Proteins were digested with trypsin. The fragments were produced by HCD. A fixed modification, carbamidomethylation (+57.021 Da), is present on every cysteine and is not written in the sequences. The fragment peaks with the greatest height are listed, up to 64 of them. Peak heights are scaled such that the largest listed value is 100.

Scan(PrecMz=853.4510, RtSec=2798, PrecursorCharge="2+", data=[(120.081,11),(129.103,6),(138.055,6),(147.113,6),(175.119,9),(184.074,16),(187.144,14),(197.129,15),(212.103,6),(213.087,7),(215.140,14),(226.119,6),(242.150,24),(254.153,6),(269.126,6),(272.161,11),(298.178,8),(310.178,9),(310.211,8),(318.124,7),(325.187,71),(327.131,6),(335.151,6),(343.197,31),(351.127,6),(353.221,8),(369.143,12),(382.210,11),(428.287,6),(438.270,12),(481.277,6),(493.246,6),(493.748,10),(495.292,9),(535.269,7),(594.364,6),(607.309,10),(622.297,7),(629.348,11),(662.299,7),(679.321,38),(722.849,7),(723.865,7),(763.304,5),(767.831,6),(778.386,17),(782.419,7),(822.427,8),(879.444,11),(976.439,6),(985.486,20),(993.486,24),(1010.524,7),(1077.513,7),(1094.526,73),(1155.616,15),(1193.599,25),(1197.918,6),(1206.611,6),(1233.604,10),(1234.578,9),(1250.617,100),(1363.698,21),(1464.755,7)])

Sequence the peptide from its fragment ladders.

Charge 2+ and m/z 853.4510 put the neutral mass of the precursor at 1704.887 Da.

y ladder (C-terminus first), start = water + proton (19.018):
y1 175.119: +156.101 = R
y2 335.151: +160.032 = C(+57.02)
y4 535.269: +200.118 = a gap that fits L/I + S, or T + V (order open)
y5 622.297: +87.028 = S
y6 679.321: +57.024 = G
y7 778.386: +99.065 = V
y8 879.444: +101.058 = T
y9 993.486: +114.042 = N
y10 1094.526: +101.040 = T
y11 1193.599: +99.073 = V
y12 1250.617: +57.018 = G
y13 1363.698: +113.081 = L/I
y14 1464.755: +101.057 = T
Gap between the last y ion and the whole peptide (MH+): 241.14 = a gap that fits L/I + Q (order open)

b series, N-terminal end first, starting from the mass of a proton (1.007):
b? 242.150: +241.143 = a gap that fits L/I + Q (order open)
b? 343.197: +101.047 = T

Sequence with mass gaps: [gap 241.143]TLGVTNTVGS[gap 200.118]CR. L is written for L/I.

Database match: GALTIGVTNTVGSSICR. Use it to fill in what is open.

241.143 = GAL (calculated 241.143)
200.118 = SI (calculated 200.116)
Total: 1704.883 Da calculated, 1704.887 Da from the precursor.

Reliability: 99%
Identified fragments: 175.119 is y1, 335.151 is y2, 535.269 is y4, 622.297 is y5, 679.321 is y6, 778.386 is y7, 879.444 is y8, 993.486 is y9, 1094.526 is y10, 1193.599 is y11, 1250.617 is y12, 1363.698 is y13, 1464.755 is y14, 242.150 is b3, 343.197 is b4, 318.124 is y2-NH3, 662.299 is y6-NH3, 976.439 is y9-NH3, 1077.513 is y10-NH3, 1233.604 is y12-NH3, 723.865 is y14-H2O++, 325.187 is b4-H2O, 438.270 is b5-H2O, 495.292 is b6-H2O, 594.364 is b7-H2O, 187.144 is LT-CO internal, 197.129 is LT-H2O internal, 215.140 is LT internal, 254.153 is TIG-H2O internal, 272.161 is TIG internal